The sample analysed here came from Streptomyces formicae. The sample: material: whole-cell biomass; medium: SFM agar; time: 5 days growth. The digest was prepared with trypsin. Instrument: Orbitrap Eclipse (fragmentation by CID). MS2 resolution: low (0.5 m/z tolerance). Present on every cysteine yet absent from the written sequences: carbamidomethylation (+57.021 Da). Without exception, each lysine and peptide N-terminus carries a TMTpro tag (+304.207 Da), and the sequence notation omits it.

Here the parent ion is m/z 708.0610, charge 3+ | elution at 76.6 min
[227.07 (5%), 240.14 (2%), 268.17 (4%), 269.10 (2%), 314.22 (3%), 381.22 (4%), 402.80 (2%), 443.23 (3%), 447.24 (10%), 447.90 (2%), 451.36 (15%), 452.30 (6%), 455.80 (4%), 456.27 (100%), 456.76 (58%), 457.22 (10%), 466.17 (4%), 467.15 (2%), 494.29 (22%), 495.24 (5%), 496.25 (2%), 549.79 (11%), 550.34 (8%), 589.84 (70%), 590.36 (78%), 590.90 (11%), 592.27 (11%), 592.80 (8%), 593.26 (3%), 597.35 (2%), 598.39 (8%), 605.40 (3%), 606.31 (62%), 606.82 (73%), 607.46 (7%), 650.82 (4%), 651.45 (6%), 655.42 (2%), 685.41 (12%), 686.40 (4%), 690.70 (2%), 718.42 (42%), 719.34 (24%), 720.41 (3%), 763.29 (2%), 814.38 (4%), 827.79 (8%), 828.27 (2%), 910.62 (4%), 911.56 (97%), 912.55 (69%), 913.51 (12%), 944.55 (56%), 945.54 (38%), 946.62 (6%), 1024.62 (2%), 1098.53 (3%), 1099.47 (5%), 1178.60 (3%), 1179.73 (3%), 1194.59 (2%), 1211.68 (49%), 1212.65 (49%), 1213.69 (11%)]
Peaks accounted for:
451.36	y1
598.39	y2
685.41	y3
814.38	y4
911.56	y5
456.27	y5²⁺
1024.62	y6
1178.60	y8
589.84	y8²⁺
605.40	b3
718.42	b4
944.55	b6
1098.53	b8
549.79	b8²⁺
1211.68	b9
606.82	b9²⁺
597.35	b9-H2O²⁺
452.30	y1 isotope
686.40	y3 isotope
719.34	b4 isotope
912.55	y5 isotope
945.54	b6 isotope
Sequences that fit:
1. GENIPEPGIPESFK	firm
Calculated monoisotopic mass: 2121.1603 Da | Explained intensity: 60% | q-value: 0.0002 | Neutral mass: 2121.161 Da